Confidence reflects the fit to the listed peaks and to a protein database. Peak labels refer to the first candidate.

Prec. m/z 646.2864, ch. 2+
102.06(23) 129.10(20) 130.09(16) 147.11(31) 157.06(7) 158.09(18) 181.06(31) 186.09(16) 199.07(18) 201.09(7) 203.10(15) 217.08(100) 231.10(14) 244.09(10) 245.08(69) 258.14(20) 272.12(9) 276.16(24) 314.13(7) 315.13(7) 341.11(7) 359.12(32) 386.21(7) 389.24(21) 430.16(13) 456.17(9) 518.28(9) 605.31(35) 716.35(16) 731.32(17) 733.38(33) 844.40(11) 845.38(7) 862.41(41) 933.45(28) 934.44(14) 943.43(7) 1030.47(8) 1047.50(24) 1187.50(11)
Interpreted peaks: y1 +K (147.11); y2 +E (276.16); y3 +I (389.24); y4 +E (518.28); y5 +S (605.31); y6 +Q (733.38); y7 +E (862.41); y8 +A (933.45); y9 +N (1047.50); b2 +DE (245.08); b3 +N (359.12); b4 +A (430.16); y1-H2O (129.10); y1-NH3 (130.09); y2-H2O (258.14); y6-NH3 (716.35); y7-H2O (844.40); y9-NH3 (1030.47); b3-H2O (341.11); a2 (217.08); int(NA-CO) (158.09); int(NA) (186.09); int(AE) (201.09); int(EN) (244.09); int(ENA) (315.13); immonium E (102.06)
What it could be:
- DENAEQSEIEK | 99%
Modifications: none; Formula: C51H82N14O25; Precursor mass error: +0.5 ppm; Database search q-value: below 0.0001

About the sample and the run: Digestion enzyme: trypsin. Ion dissociation was performed by HCD.